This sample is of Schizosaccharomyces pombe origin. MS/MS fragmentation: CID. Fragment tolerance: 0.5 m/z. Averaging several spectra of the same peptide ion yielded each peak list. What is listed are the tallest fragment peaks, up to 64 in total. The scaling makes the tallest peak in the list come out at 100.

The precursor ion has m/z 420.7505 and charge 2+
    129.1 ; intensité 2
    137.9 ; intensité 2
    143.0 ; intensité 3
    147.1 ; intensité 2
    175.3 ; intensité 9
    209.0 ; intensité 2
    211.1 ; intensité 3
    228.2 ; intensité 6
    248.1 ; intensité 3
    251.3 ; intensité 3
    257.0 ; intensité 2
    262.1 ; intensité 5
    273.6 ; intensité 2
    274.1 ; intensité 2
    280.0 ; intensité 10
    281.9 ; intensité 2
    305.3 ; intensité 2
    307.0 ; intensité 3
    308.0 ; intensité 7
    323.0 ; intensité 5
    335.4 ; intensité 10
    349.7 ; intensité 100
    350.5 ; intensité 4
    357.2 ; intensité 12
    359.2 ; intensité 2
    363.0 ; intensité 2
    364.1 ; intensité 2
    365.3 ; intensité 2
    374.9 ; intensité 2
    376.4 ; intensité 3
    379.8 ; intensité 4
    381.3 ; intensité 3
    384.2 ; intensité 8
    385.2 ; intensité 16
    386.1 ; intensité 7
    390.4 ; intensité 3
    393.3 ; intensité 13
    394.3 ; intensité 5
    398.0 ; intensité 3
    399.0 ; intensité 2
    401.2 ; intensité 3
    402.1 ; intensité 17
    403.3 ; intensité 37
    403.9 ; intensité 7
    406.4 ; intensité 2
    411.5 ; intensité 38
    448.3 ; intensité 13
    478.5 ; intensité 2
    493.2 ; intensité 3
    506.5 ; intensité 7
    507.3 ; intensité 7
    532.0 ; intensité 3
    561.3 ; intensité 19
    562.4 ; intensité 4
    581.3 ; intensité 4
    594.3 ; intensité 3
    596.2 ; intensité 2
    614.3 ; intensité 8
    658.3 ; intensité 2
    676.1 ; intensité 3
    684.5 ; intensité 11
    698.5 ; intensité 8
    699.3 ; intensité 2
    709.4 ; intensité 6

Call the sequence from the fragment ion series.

Precursor record: m/z 420.7505 | charge 2+ | neutral mass 839.486 Da.

Series: y; read from: C-terminus; start: water plus a proton (19.018):
y1 147.1: +128.1 = K/Q
y2 248.1: +101.0 = T
y3 335.4: +87.3 = S
y4 448.3: +112.9 = L/I
y5 561.3: +113.0 = L/I
y6 698.5: +137.2 = H
Remainder from the last y ion to MH+: 142.0 = possibly A + A

b ladder, read from the N-terminal end, beginning with a proton (1.007):
b2 143.0: +142.0 = possibly A + A
b3 280.0: +137.0 = H
b4 393.3: +113.3 = L/I
b5 506.5: +113.2 = L/I
From the last b ion to the whole peptide (MH+, less water): 316.0 = residues not identified by this step

The steps fix (142.0 Da)HLLST(K/Q), where a mass stands for residues that they leave open. Read L as L or I.

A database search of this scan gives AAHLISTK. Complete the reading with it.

Gap 142.0 -> AA (142.074)
Peptide mass: 839.487 Da (calculated).

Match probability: 99%
Fragment assignments:
143.0  b2
147.1  y1
248.1  y2
262.1  b3-18
280.0  b3
335.4  y3
349.7  y6^2
385.2  y7^2
393.3  b4
411.5  precursor-18^2
448.3  y4
506.5  b5
561.3  y5
562.4  y5 isotope
698.5  y6